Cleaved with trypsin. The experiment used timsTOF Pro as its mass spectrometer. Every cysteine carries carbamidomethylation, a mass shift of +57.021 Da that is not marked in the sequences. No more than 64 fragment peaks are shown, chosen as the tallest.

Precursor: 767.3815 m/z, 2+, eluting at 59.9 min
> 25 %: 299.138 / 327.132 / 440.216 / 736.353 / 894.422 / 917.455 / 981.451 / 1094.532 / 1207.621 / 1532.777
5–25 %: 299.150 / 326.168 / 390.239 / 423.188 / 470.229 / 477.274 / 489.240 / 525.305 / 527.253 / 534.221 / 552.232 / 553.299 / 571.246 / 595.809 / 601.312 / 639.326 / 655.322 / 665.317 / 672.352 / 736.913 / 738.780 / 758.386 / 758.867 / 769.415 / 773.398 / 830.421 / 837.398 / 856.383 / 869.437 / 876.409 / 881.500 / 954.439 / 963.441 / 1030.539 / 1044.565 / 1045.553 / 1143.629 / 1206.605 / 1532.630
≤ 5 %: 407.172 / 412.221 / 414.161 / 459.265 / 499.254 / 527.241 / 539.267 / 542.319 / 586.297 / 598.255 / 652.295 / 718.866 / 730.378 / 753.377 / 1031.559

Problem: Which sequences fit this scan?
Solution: YYILSGTALEM[+15.9949]EK (prob. 0.99)

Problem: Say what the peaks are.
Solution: a2 (299.138), b2 (327.132), internal YIL (390.239), a3 (412.221), y3 (423.188), b3 (440.216), a4 (525.305), y4-H2O (534.221), y4 (552.232), b4 (553.299), y5-CH4SO (601.312), y5 (665.317), y6-CH4SO (672.352), y6 (736.353), precursor-NH3^2+ (758.867), y7-CH4SO (773.398), y8-CH4SO (830.421), y7 (837.398), b8 (869.437), y8-H2O (876.409), y8 (894.422), y9-CH4SO (917.455), y9-H2O (963.441), y9 (981.451), y10-CH4SO (1030.539), y10 (1094.532), y11 (1207.621)

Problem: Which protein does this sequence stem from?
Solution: Alpha-2-macroglobulin-like (LOC109049480, A0A9Q9X528, Cyprinus carpio), residues 700 to 712.

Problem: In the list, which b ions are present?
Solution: b2, b3, b4 and b8.

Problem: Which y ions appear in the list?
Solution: y3, y4, y5, y6, y7, y8, y9, y10 and y11.